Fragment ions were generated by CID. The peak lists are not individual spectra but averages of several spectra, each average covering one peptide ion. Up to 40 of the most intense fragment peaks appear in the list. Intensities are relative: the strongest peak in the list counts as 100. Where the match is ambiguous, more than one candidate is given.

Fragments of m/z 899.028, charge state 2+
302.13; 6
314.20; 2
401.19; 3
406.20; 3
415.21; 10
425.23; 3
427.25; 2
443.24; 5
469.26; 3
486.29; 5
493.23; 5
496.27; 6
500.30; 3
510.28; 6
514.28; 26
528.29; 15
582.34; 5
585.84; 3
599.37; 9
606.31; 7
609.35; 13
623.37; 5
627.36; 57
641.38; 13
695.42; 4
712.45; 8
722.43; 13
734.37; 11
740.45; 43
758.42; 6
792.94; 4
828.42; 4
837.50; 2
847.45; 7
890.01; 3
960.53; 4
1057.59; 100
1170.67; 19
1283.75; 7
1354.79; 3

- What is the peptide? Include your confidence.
  LVTEALLPLLQLSSSGR
Probability correct: 99%
Other contenders: none

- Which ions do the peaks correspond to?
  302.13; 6 internal-TEA
314.20; 2 b3
401.19; 3 internal-VTEA
406.20; 3 y4
415.21; 10 internal-TEAL
425.23; 3 b4-H2O
427.25; 2 internal-EALL
443.24; 5 b4
469.26; 3 ?
486.29; 5 a5
493.23; 5 y5
496.27; 6 b5-H2O
500.30; 3 ?
510.28; 6 ?
514.28; 26 b5
528.29; 15 ?
582.34; 5 ?
585.84; 3 y11++
599.37; 9 a6
606.31; 7 y6
609.35; 13 b6-H2O
623.37; 5 ?
627.36; 57 b6
641.38; 13 ?
695.42; 4 ?
712.45; 8 a7
722.43; 13 b7-H2O
734.37; 11 y7
740.45; 43 b7
758.42; 6 ?
792.94; 4 y15++
828.42; 4 ?
837.50; 2 b8
847.45; 7 y8
890.01; 3 prec-H2O++
960.53; 4 y9
1057.59; 100 y10
1170.67; 19 y11
1283.75; 7 y12
1354.79; 3 y13